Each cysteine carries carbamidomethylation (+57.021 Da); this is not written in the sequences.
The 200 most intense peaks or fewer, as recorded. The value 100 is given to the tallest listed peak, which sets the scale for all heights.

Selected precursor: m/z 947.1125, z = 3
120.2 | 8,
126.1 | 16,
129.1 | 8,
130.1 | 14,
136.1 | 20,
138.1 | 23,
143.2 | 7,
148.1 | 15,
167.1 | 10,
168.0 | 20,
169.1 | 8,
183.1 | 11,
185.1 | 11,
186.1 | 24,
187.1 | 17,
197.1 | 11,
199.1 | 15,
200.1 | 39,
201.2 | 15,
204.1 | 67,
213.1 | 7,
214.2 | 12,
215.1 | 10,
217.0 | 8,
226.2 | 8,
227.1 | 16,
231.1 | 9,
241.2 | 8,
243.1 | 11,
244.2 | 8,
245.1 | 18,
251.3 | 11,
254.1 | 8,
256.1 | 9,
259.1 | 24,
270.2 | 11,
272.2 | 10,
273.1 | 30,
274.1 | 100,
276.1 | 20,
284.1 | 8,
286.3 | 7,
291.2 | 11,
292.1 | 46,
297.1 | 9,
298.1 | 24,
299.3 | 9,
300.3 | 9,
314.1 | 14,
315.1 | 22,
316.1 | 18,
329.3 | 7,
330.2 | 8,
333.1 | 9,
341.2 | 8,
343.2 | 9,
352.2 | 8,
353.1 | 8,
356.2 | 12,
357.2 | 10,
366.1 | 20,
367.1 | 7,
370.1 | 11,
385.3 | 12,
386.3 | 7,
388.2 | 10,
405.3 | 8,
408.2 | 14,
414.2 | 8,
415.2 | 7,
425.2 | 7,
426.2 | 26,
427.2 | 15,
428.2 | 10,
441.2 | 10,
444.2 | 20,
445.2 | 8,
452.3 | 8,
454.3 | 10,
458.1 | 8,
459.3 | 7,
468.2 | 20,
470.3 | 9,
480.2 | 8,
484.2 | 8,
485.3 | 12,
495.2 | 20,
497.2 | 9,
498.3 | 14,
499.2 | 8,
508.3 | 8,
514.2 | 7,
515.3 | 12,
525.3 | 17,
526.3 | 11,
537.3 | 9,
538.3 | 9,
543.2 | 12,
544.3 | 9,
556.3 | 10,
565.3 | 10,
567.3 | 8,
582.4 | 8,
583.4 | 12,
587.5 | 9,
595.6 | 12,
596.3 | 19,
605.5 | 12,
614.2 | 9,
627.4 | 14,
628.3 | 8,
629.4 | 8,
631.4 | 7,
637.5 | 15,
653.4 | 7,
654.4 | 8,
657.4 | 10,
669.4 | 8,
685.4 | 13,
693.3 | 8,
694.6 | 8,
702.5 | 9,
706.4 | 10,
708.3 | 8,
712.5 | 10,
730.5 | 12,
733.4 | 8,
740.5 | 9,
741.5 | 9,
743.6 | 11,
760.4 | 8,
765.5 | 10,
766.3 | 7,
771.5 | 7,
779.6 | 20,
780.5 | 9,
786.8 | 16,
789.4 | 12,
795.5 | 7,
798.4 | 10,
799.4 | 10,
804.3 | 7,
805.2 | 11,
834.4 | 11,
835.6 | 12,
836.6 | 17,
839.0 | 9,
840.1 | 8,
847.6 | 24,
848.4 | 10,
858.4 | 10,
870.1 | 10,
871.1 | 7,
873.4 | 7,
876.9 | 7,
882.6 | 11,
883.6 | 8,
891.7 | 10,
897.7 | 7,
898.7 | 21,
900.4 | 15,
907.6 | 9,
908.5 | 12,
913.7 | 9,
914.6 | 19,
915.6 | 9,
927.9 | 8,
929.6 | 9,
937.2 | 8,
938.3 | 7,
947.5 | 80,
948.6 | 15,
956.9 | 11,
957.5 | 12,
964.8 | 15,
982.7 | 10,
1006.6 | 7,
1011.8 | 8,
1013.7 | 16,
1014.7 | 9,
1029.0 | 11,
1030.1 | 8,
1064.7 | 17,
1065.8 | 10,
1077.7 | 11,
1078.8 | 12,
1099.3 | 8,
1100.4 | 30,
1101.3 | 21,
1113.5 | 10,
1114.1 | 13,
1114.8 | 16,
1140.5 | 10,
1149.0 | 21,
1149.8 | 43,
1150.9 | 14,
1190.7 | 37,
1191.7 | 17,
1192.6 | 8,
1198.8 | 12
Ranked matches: {"EDAQVAAEILEIADT(ph)PSGDKTSLETR": "99%"}
Formula: C115H192N31O50P
Precursor mass error: -0.5 ppm
Share of listed intensity explained: 12%
Bonds covered: 15 of 25
From protein: Annexin A6 (ANXA6, P08133)
Residues: 521-546
Organism: Homo sapiens
Measured neutral mass: 2838.316 Da
Fragment matches: 245.1 -> b2 | 276.1 -> y2 | 405.3 -> y3 | 444.2 -> b4 | 445.2 -> b4 13C | 543.2 -> b5 | 605.5 -> y5 | 614.2 -> b6 | 685.4 -> b7 | 706.4 -> y6 | 779.6 -> y14 2+ | 834.4 -> y7 | 900.4 -> y16 2+ | 1006.6 -> y9 | 1013.7 -> y18 2+ | 1100.4 -> y21-H3PO4 2+ | 1113.5 -> y20 2+ | 1190.7 -> y11 | 1191.7 -> y11 13C | 1198.8 -> y22 2+

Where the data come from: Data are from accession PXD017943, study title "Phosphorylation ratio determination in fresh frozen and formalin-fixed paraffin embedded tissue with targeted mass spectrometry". Sample organism: Homo sapiens. Conditions of this sample: material: fresh frozen brain tissue; clinical group: normal brain. Acquired on Orbitrap Fusion Lumos. Fragment m/z values are accurate only to about 0.5.